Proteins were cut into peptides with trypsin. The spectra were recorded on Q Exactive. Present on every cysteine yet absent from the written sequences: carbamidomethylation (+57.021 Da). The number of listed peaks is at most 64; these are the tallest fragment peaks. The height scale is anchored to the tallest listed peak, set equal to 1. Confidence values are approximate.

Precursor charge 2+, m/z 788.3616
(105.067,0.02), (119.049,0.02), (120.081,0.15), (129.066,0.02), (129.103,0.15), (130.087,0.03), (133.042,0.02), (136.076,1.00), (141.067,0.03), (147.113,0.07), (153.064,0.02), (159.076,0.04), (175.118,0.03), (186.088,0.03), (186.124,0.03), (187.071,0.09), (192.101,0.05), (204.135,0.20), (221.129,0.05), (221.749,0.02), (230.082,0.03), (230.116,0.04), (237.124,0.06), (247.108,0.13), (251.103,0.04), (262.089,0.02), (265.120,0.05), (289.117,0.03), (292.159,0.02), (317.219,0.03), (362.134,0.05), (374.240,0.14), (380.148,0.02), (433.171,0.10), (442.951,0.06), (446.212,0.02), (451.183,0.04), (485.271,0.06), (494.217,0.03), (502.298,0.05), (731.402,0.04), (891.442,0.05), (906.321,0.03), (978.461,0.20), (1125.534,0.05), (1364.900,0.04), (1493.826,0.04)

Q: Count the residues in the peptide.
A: Length: 14 residues.

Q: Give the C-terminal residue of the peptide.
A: The residue is lysine (K).

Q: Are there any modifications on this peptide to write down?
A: No reportable modification.

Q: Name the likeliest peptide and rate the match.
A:
- ADYTFSCTQQGLGK (prob. 99%)

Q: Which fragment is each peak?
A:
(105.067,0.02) ?, (119.049,0.02) ?, (120.081,0.15) imm. F, (129.066,0.02) ?, (129.103,0.15) y1-H2O+, (130.087,0.03) y1-NH3+, (133.042,0.02) imm. C(cam), (136.076,1.00) imm. Y, (141.067,0.03) ?, (147.113,0.07) y1+, (153.064,0.02) ?, (159.076,0.04) a2+, (175.118,0.03) ?, (186.088,0.03) QG internal, (186.124,0.03) y2-H2O+, (187.071,0.09) b2+, (192.101,0.05) ?, (204.135,0.20) y2+, (221.129,0.05) ?, (221.749,0.02) ?, (230.082,0.03) ?, (230.116,0.04) TQ internal, (237.124,0.06) YT-CO internal, (247.108,0.13) YT-H2O internal, (251.103,0.04) ?, (262.089,0.02) ?, (265.120,0.05) YT internal, (289.117,0.03) ?, (292.159,0.02) ?, (317.219,0.03) y3+, (362.134,0.05) DYT-H2O internal, (374.240,0.14) y4+, (380.148,0.02) DYT internal, (433.171,0.10) b4-H2O+, (442.951,0.06) ?, (446.212,0.02) ?, (451.183,0.04) b4+, (485.271,0.06) y5-NH3+, (494.217,0.03) ?, (502.298,0.05) y5+, (731.402,0.04) y7+, (891.442,0.05) y8+, (906.321,0.03) ?, (978.461,0.20) y9+, (1125.534,0.05) y10+, (1364.900,0.04) ?, (1493.826,0.04) ?

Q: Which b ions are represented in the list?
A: b2 and b4.

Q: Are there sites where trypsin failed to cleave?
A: Zero.

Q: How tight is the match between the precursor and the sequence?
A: Calculated m/z 788.3590 implies an error of +3.3 ppm.